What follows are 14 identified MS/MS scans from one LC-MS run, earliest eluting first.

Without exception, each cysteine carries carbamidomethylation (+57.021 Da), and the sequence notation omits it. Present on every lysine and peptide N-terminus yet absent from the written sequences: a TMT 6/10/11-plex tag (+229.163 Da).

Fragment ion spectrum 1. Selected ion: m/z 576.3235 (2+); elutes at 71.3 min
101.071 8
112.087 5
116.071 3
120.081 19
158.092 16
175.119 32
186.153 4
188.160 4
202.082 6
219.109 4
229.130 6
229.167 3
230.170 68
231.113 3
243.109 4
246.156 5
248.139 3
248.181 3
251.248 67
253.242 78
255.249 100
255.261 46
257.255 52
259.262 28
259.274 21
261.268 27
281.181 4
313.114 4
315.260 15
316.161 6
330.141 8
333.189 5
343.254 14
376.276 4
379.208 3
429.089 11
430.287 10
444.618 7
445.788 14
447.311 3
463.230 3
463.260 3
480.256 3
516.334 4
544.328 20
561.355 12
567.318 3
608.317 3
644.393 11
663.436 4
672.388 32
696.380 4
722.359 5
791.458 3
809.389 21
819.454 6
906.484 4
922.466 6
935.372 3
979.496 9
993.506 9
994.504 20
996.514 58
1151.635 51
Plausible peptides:
1) ISNQFSAR	0.99
Chemical formula: C47[13C]4H83N14[15N]O15
Cleavages seen: 7 of 7
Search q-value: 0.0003
From protein: Metalloendopeptidase (A0A3Q2D018)
Position in protein: 96-103
Explained peaks:
y1	175.12
y2	246.16
y3	333.19
y4	480.26
y5	608.32
y6	722.36
y7	809.39
b1	343.25
b2	430.29
b3	544.33
b4	672.39
b5	819.45
b6	906.48
y1-NH3	158.09
y2-NH3	229.13
y3-NH3	316.16
y4-NH3	463.23
a1	315.26
a3	516.33
a4	644.39
a5	791.46
precursor-H2O++	567.32
precursor	1151.64
SNQ internal	330.14
imm. Q	101.07
imm. R-NH3	112.09
imm. F	120.08
cleaved tag	230.17

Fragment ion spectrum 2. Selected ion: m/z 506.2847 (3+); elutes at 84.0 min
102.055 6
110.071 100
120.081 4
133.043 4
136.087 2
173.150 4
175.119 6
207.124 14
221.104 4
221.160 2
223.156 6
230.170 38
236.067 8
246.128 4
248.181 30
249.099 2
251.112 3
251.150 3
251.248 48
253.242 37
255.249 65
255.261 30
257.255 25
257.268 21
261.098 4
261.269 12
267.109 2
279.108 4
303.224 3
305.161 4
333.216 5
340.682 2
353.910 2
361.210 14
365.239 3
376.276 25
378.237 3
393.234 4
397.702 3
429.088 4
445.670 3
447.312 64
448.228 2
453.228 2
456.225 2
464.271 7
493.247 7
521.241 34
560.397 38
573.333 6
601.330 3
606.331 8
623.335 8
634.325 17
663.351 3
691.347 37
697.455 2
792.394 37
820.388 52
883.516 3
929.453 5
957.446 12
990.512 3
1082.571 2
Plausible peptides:
1) MCLGEHLAK	0.99
Chemical formula: C60[13C]8H115N15[15N]2O17S2
Cleavages seen: 8 of 8
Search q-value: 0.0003
From protein: Cytochrome P450, family 2, subfamily AD, polypeptide 3 (A0A3Q2DMK4)
Position in protein: 439-447
Explained peaks:
y1	376.28
y2	447.31
y3	560.40
y4	697.46
y6	883.52
b1	361.21
b2	521.24
b3	634.33
b4	691.35
b5	820.39
b6	957.45
a1	333.22
a2	493.25
a3	606.33
a4	663.35
a5	792.39
a6	929.45
HL-CO internal	223.16
EH-H2O internal	249.10
HL internal	251.15
EH internal	267.11
imm. E	102.06
imm. H	110.07
imm. C(cam)	133.04
cleaved tag	230.17

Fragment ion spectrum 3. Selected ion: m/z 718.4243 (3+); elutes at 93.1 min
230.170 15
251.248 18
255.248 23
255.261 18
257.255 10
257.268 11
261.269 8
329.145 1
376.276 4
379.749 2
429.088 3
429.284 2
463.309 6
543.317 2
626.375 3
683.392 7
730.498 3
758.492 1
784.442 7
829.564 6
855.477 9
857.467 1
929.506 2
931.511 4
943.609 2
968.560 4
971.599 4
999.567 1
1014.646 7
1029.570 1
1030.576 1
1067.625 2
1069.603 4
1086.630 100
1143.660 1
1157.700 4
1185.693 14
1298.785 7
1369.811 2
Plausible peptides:
1) GKNVNDVIATGYSK	0.99
Chemical formula: C87[13C]12H164N21[15N]3O28
Cleavages seen: 11 of 13
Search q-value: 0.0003
From protein: Large ribosomal subunit protein P2 (A0A3Q2FYG6)
Position in protein: 48-61
Explained peaks:
y1	376.28
y2	463.31
y3	626.38
y4	683.39
y5	784.44
y6	855.48
y7	968.56
y8	1067.63
b3	758.49
b3++	379.75
b4++	429.28
b5	971.60
b6	1086.63
b7	1185.69
b8	1298.79
b9	1369.81
b6-NH3	1069.60
a3	730.50
a5	943.61
a7	1157.70
VND internal	329.15
cleaved tag	230.17

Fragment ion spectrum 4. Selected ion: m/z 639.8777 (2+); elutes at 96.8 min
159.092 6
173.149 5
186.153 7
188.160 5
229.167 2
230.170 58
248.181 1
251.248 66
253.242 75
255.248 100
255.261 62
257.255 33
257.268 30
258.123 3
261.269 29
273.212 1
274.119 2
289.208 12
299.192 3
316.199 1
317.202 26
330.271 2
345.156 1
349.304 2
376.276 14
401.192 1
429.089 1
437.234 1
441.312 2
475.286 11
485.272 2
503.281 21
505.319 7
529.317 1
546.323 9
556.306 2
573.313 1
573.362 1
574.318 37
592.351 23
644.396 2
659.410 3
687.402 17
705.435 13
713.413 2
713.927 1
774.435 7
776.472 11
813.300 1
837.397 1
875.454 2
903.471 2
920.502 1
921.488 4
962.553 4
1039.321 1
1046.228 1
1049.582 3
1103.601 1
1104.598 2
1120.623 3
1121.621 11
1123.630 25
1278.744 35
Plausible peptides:
1) SWAISEK	0.99
Chemical formula: C53[13C]8H97N11[15N]2O16
Cleavages seen: 6 of 6
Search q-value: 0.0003
From protein: Acid ceramidase (A0A3Q2FQP6)
Position in protein: 116-122
Explained peaks:
y1	376.28
y2	505.32
y3	592.35
y4	705.44
y5	776.47
y6	962.55
b1	317.20
b2	503.28
b3	574.32
b4	687.40
b5	774.44
b6	903.47
b2-H2O	485.27
b3-H2O	556.31
a1	289.21
a2	475.29
a3	546.32
a4	659.41
precursor	1278.74
imm. W	159.09
cleaved tag	230.17

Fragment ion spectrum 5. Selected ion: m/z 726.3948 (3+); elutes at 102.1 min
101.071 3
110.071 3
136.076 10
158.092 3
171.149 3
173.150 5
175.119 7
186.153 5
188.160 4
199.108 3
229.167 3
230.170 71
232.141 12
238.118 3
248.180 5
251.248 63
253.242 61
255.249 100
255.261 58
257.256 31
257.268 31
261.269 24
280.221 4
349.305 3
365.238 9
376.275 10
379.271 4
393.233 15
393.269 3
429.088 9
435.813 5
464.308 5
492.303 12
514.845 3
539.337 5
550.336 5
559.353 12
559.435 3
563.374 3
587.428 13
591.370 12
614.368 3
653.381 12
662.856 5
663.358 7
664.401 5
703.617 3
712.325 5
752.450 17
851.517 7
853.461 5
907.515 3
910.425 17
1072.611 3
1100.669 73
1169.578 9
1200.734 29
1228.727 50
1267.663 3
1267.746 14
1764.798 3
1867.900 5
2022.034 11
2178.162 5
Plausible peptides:
1) YVVFDGKPTSTYEGR	0.90
Chemical formula: C94[13C]8H155N21[15N]2O29
Cleavages seen: 8 of 14
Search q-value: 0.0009
From protein: Junctional adhesion molecule A (A0A3Q2EJB5)
Position in protein: 66-80
Explained peaks:
y1	175.12
y2	232.14
y6	712.33
y8	910.43
y10++	662.86
b1	393.23
b2	492.30
b3	591.37
b5	853.46
b7	1267.75
y1-NH3	158.09
a1	365.24
a2	464.31
a3	563.37
imm. Y	136.08
cleaved tag	230.17
y10++ 13C	663.36

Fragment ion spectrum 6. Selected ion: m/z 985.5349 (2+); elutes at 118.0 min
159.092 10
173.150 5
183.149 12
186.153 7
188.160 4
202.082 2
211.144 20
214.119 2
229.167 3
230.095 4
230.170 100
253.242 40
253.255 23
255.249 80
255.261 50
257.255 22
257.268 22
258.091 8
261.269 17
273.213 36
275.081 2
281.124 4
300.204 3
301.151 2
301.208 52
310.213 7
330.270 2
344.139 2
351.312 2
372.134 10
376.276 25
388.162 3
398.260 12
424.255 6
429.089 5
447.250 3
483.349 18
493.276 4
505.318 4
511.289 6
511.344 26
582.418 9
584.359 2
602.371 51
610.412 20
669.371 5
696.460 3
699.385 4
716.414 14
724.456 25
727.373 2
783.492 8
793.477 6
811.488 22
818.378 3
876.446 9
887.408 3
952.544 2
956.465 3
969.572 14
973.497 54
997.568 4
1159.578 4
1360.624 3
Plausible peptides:
1) APLVNSWPCNPEK	0.99
Chemical formula: C83[13C]8H142N20[15N]2O24S
Cleavages seen: 12 of 12
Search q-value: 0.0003
From protein: phosphoenolpyruvate carboxykinase (GTP) (A0A3Q2FEZ2)
Position in protein: 213-225
Explained peaks:
y1	376.28
y2	505.32
y3	602.37
y4	716.41
y5	876.45
y6	973.50
y7	1159.58
b1	301.21
b2	398.26
b3	511.34
b4	610.41
b5	724.46
b6	811.49
b7	997.57
y3-H2O	584.36
y4-NH3	699.39
y6-NH3	956.47
b6-H2O	793.48
a1	273.21
a3	483.35
a4	582.42
a5	696.46
a6	783.49
a7	969.57
PL-CO internal	183.15
NS internal	202.08
PL internal	211.14
VN internal	214.12
PC-CO internal	230.10
PC internal	258.09
CN internal	275.08
VNS internal	301.15
PLV internal	310.21
PCN internal	372.13
NSW internal	388.16
PLVN internal	424.26
PLVNS internal	511.29
imm. W	159.09
cleaved tag	230.17

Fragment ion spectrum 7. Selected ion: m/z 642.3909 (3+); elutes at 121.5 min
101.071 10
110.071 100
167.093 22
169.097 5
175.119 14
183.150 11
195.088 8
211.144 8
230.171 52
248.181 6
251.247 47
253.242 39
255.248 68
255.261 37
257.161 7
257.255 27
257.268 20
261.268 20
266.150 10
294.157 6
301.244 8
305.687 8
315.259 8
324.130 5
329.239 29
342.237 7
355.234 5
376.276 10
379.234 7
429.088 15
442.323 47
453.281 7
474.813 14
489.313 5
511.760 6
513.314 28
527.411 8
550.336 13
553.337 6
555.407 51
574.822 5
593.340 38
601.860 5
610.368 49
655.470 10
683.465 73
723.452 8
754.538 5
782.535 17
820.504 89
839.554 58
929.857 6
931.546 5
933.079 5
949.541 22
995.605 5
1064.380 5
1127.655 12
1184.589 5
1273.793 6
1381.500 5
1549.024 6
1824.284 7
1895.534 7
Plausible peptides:
1) VLIQVGHEPLPPALGR	0.99
Chemical formula: C86[13C]4H150N23[15N]O22
Cleavages seen: 12 of 15
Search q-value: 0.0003
Explained peaks:
y1	175.12
y5	513.31
y5++	257.16
y6	610.37
y6++	305.69
y7	723.45
y8	820.50
y9	949.54
b1	329.24
b2	442.32
b3	555.41
b4	683.47
b5	782.54
b6	839.55
b8++	553.34
b9++	601.86
y6-NH3	593.34
a1	301.24
a3	527.41
a4	655.47
a5	754.54
GH-CO internal	167.09
PA internal	169.10
PL-CO internal	183.15
GH internal	195.09
PL internal	211.14
PPA internal	266.15
VGH internal	294.16
GHE internal	324.13
LIQ internal	355.23
LPPA internal	379.23
imm. Q	101.07
imm. H	110.07
cleaved tag	230.17

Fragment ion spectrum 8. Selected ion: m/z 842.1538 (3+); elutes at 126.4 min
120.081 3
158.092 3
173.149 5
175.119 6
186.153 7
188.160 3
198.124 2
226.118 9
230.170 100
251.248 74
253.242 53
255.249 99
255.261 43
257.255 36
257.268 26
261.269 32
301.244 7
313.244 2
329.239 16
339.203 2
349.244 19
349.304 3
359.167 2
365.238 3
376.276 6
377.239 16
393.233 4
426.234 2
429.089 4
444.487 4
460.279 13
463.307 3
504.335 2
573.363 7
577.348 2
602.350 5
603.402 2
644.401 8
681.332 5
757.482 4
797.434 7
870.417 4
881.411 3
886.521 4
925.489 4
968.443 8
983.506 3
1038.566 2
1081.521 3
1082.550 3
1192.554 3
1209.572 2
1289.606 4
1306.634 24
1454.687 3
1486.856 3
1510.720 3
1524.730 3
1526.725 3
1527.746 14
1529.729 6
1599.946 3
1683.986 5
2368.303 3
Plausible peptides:
1) VMIALEEKNLQGYNSK	0.90
Chemical formula: C104[13C]12H193N24[15N]3O32S
Cleavages seen: 12 of 15
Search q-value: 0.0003
Explained peaks:
y1	376.28
y2	463.31
y3	577.35
y5	797.43
y6	925.49
y7	1038.57
b1	329.24
b2	460.28
b3	573.36
b4	644.40
b5	757.48
b6	886.52
b9	1486.86
b10	1599.95
a1	301.24
cleaved tag	230.17
Another precursor seems to contribute: FPQLSAESFANSR (2+), giving y1 175.12, b3 602.35, y6 681.33, y8 881.41, y9 968.44, y10 1081.52, y12 1306.63

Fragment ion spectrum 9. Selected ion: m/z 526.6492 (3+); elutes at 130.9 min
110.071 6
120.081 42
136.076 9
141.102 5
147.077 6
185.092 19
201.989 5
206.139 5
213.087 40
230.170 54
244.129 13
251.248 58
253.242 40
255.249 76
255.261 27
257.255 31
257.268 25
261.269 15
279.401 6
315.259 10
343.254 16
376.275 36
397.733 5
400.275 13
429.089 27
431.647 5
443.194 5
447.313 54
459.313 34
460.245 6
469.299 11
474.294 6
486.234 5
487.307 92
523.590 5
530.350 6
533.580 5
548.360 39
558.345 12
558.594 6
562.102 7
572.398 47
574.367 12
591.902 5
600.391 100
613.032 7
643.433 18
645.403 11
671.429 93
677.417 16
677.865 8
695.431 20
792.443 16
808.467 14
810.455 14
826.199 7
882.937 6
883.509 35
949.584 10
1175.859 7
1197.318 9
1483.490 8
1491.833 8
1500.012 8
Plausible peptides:
1) IGSLAPDFTAK	0.99
Chemical formula: C67[13C]8H122N14[15N]2O20
Cleavages seen: 10 of 10
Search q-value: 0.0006
From protein: Peroxiredoxin-1 (A0A3Q2E4Z2)
Position in protein: 8-18
Explained peaks:
y1	376.28
y2	447.31
y3	548.36
y4	695.43
y5	810.46
b1	343.25
b2	400.28
b3	487.31
b4	600.39
b5	671.43
b7	883.51
y3-H2O	530.35
y4-H2O	677.42
y5-H2O	792.44
b3-H2O	469.30
a1	315.26
a3	459.31
a4	572.40
a5	643.43
PD-CO internal	185.09
PD internal	213.09
imm. F	120.08
cleaved tag	230.17

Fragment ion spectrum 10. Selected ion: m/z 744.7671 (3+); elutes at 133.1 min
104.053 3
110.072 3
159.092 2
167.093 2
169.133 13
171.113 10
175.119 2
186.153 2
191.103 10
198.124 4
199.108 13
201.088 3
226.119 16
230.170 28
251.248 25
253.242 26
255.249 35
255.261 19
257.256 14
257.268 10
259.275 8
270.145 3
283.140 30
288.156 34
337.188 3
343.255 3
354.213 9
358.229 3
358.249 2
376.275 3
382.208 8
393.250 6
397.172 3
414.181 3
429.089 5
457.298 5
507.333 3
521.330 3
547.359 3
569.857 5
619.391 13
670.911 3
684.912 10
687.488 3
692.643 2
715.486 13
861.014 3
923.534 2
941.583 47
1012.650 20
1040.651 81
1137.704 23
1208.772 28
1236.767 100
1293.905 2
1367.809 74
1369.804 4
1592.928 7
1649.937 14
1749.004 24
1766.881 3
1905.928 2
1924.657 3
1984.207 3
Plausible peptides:
1) GAKPEVPVMPQGVPVPTA	0.99
Chemical formula: C96[13C]8H172N22[15N]2O27S
Cleavages seen: 13 of 17
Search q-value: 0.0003
From protein: DNA-(apurinic or apyrimidinic site) lyase (A0A3Q2DY75)
Position in protein: 228-245
Explained peaks:
y2	191.10
y3	288.16
b2	358.23
b3	715.49
b3++	358.25
b5	941.58
b6	1040.65
b7	1137.70
b8	1236.77
b9	1367.81
b11	1592.93
b12	1649.94
b13	1749.00
b14++	923.53
y3-H2O	270.15
a3	687.49
a6	1012.65
a8	1208.77
PT-CO internal	171.11
PQ-CO internal	198.12
PT internal	199.11
PQ internal	226.12
PQG internal	283.14
PQGV internal	382.21
VPVP internal	393.25
MPQG internal	414.18
imm. M	104.05
cleaved tag	230.17

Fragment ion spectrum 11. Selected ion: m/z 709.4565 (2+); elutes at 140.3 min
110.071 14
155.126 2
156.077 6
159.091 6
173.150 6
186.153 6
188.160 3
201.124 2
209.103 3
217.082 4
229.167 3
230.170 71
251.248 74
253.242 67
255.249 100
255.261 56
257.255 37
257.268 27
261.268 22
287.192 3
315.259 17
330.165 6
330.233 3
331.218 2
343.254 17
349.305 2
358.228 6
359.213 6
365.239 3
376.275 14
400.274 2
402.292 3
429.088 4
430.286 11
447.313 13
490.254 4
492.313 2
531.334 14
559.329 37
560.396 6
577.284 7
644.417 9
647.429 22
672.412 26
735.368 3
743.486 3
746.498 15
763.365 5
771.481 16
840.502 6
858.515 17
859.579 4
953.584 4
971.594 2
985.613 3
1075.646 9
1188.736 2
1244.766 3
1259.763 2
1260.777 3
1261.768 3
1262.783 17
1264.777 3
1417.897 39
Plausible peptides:
1) LSEIVSLAK	0.99
Chemical formula: C59[13C]8H118N12[15N]2O18
Cleavages seen: 8 of 8
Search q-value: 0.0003
From protein: Succinate--CoA ligase [ADP-forming] subunit beta, mitochondrial (SUCLA2, A0A3Q2DKI6)
Position in protein: 446-454
Explained peaks:
y1	376.28
y2	447.31
y3	560.40
y4	647.43
y5	746.50
y6	859.58
y8	1075.65
b1	343.25
b2	430.29
b3	559.33
b4	672.41
b5	771.48
b6	858.52
b7	971.59
y5-NH3++	365.24
b6-H2O	840.50
b7-H2O	953.58
a1	315.26
a2	402.29
a3	531.33
a4	644.42
a5	743.49
precursor	1417.90
SEI internal	330.17
cleaved tag	230.17

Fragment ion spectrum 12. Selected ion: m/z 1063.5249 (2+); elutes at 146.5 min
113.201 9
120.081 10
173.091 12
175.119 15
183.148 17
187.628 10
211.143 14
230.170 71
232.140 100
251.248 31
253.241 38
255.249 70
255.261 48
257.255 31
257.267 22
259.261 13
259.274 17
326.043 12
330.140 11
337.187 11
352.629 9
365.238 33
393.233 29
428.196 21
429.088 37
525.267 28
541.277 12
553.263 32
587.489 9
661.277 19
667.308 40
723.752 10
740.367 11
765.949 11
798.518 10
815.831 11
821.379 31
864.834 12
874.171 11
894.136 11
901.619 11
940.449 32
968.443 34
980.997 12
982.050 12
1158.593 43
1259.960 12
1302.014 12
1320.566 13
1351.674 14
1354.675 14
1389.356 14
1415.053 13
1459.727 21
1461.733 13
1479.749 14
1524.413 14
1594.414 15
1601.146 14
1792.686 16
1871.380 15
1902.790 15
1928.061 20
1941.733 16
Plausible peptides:
1) YCNPGFPIGCLVTADGR	0.90
Chemical formula: C90[13C]4H145N24[15N]O27S2
Cleavages seen: 7 of 16
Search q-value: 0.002
Explained peaks:
y1	175.12
y2	232.14
y11	1158.59
y14	1459.73
b1	393.23
b2	553.26
b3	667.31
b5	821.38
b6	968.44
y3-NH3	330.14
a1	365.24
a2	525.27
a6	940.45
PIGC internal	428.20
PIGCL internal	541.28
imm. F	120.08
cleaved tag	230.17

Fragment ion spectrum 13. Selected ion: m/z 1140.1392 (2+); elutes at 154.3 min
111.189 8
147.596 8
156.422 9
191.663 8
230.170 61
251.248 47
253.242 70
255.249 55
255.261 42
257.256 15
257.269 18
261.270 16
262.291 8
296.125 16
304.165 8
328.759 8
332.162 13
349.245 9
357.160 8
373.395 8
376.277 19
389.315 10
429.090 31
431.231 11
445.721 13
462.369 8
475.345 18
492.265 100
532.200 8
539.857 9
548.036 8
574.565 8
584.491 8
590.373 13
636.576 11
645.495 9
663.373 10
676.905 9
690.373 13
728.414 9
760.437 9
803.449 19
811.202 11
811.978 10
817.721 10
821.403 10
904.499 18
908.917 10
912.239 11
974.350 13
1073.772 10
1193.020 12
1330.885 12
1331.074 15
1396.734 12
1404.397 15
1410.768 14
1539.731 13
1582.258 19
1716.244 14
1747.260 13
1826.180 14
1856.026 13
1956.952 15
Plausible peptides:
1) FDPTLTQPSFVVQDVK	0.90
Chemical formula: C100[13C]8H169N21[15N]2O30
Cleavages seen: 7 of 15
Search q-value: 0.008
From protein: Haloacid dehalogenase-like hydrolase domain-containing 5 (A0A3Q2CB50)
Position in protein: 407-422
Explained peaks:
y1	376.28
y2	475.35
y3	590.37
b2	492.27
b4	690.37
b5	803.45
b6	904.50
a1	349.25
cleaved tag	230.17

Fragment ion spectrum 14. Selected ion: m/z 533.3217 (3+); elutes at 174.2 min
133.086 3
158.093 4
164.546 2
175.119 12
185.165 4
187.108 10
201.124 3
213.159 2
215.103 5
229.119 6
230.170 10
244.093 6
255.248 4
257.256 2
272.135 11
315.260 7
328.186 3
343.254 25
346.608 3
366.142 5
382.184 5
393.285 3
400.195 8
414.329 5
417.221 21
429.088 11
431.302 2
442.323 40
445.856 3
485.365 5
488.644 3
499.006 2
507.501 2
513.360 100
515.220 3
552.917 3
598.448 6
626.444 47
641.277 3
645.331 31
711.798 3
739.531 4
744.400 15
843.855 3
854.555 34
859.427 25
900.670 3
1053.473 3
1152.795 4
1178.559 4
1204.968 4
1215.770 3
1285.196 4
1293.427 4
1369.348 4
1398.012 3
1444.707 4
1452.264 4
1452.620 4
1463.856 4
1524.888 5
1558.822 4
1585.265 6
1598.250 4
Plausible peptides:
1) LVAIIDVIDQNR	0.99
Chemical formula: C68[13C]4H125N18[15N]O21
Cleavages seen: 9 of 11
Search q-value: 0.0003
Explained peaks:
y1	175.12
y3	417.22
y5	645.33
y6	744.40
y7	859.43
b1	343.25
b2	442.32
b3	513.36
b4	626.44
b5	739.53
b6	854.56
y1-NH3	158.09
y2-NH3	272.14
y3-NH3	400.20
y4-NH3	515.22
a1	315.26
a2	414.33
a3	485.37
a4	598.45
VI-CO internal	185.17
DV-CO internal	187.11
ID-CO internal	201.12
VI internal	213.16
DV internal	215.10
ID internal	229.12
DQ internal	244.09
IDV internal	328.19
cleaved tag	230.17

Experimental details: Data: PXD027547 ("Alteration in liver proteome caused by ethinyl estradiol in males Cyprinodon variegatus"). Derived from Cyprinodon variegatus. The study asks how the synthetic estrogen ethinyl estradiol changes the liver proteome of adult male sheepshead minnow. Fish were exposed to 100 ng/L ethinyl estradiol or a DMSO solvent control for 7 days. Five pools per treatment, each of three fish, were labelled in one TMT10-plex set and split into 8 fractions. Sample details: run type: fraction series; material: liver; sex: male; TMT mix: 5 ethinyl estradiol 100 ng/L pools and 5 solvent control (DMSO) pools; time: 7 days exposure. Peptides were generated by digestion with trypsin. The peptides were measured on LTQ Orbitrap Elite.